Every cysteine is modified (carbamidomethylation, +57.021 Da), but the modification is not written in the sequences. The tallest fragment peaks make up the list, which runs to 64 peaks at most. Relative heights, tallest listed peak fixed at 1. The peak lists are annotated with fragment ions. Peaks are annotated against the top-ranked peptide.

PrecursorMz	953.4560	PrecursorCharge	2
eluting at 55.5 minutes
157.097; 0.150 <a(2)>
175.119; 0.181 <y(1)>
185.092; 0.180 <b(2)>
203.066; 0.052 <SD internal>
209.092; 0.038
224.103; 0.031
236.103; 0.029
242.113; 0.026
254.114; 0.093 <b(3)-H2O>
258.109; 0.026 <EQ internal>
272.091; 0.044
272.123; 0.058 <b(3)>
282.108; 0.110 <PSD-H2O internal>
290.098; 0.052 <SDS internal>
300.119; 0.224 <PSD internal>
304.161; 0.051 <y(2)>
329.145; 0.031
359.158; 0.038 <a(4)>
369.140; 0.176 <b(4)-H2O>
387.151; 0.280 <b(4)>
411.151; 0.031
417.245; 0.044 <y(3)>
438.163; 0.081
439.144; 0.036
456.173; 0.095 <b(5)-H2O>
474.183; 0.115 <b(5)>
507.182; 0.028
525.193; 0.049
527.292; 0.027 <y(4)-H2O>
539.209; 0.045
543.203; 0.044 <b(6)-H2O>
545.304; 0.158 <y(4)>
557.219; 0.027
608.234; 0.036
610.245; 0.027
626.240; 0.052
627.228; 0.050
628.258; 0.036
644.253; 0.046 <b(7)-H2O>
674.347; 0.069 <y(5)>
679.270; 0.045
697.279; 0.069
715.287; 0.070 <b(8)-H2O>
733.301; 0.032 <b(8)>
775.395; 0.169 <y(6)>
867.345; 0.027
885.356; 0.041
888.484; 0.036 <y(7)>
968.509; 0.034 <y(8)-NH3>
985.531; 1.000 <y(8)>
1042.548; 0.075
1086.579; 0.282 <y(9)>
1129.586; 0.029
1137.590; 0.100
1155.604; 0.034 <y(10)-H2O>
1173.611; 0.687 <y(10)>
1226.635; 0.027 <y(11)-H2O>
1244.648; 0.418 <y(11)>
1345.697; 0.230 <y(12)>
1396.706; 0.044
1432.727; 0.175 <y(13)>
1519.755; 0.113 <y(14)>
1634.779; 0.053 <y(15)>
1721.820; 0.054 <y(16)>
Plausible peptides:
- SPSDSSTASTPITEQIER, very high, 99%
Mods: none | Monoisotopic mass: 1904.8963 Da | Mass error: +0.6 ppm | Cleavages seen: 16 of 17 | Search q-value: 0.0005 | Protein: Drebrin (Dbn1, Q07266) | Residues: 383-400 | Organism: Rattus norvegicus | Order not fixed by the main ion series: S1-P2

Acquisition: The biological material was derived from Rattus norvegicus. The protease here was trypsin. MS/MS acquired on Q Exactive Plus.